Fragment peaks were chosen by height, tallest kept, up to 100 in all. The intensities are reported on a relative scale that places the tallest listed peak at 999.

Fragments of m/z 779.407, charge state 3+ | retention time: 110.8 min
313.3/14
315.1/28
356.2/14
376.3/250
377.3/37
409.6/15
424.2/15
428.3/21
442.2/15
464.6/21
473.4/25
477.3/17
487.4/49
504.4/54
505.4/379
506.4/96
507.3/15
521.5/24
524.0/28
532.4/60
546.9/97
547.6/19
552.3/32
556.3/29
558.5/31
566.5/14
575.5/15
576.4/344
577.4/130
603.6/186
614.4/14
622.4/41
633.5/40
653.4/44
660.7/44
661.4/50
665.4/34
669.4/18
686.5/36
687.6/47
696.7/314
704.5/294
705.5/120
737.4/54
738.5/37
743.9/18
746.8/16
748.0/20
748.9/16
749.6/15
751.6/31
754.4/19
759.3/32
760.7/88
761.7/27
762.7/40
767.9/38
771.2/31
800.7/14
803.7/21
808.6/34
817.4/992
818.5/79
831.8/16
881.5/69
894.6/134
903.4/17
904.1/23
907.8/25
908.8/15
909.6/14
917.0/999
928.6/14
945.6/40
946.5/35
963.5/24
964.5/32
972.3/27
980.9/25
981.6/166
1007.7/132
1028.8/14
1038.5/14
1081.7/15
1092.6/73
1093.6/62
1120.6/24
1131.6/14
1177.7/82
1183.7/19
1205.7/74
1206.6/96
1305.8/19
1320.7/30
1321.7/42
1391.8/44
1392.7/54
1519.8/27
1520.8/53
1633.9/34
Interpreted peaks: 376.3 y1 +K(tmt), 505.4 y2 +E, 576.4 y3 +A, 704.5 y4 +Q, 945.6 y6 +QL, 622.4 b3 +(tmt)-QYT, 737.4 b4 +S(fo), 963.5 b6 +PE, 1092.6 b7 +E, 546.9 b7^2, 1205.7 b8 +I, 603.6 b8^2, 1320.7 b9 +D, 1391.8 b10 +A, 696.7 b10^2, 1519.8 b11 +Q, 760.7 b11^2, 817.4 b12^2 +L, 487.4 y2-H2O, 686.5 y4-H2O, 504.4 b2-NH3, 377.3 y1+i, 506.4 y2+i, 577.4 y3+i, 705.5 y4+i, 1093.6 b7+i
Suggested sequence: (tmt)-QYTS(fo)PEEIDAQLQAEK(tmt) (leaning, 70%); alternatively (tmt)-QYT(fo)SPEEIDAQLQAEK(tmt) (doubtful, 15%)
Too few site-determining ions to place the modification firmly.
Protein: 28 kDa heat- and acid-stable phosphoprotein (PDAP1, Q13442); Residues: 16-31

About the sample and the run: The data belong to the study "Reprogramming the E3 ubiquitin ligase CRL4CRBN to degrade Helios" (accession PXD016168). Origin (species): Homo sapiens. The sample: run type: fraction series; strain: Jurkat; material: cells; health: T-cell acute lymphoblastic leukemia cell line; time: 4 hours; tmt channels: vehicle (DMSO) x3, ALV1 1 µM, ALV2 1 µM; fraction: 12. Digestion of the proteins employed trypsin. The fragmentation method was CID, and the measurements were made on Orbitrap Fusion Lumos. Fragment m/z values are accurate only to about 0.5.